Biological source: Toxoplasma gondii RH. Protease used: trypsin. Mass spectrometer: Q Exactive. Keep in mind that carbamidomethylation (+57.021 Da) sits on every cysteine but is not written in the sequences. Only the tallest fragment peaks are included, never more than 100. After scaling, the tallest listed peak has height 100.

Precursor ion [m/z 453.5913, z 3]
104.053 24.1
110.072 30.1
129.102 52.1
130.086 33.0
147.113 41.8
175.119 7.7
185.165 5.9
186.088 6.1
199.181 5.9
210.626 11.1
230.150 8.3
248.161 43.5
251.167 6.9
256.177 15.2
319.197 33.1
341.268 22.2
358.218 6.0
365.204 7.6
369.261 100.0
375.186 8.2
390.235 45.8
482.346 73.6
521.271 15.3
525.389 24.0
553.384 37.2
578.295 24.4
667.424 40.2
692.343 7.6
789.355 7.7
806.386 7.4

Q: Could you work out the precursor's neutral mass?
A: 1357.752 Da, the result of (m/z minus 1.00728) times 3.

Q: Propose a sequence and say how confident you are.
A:
- RVLIANNGMAATK, probability 0.99

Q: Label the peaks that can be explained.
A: 369.261 = b3, 482.346 = b4, 129.102 = y1-H2O, 390.235 = y4, 248.161 = y2, 147.113 = y1, 667.424 = b6, 553.384 = b5, 319.197 = y3, 130.086 = y1-NH3, 578.295 = y6, 104.053 = imm. M, 525.389 = a5, 341.268 = a3, 521.271 = y5, 256.177 = b2, 230.150 = y2-H2O, 789.355 = y8-NH3, 692.343 = y7, 806.386 = y8, 186.088 = int(AN)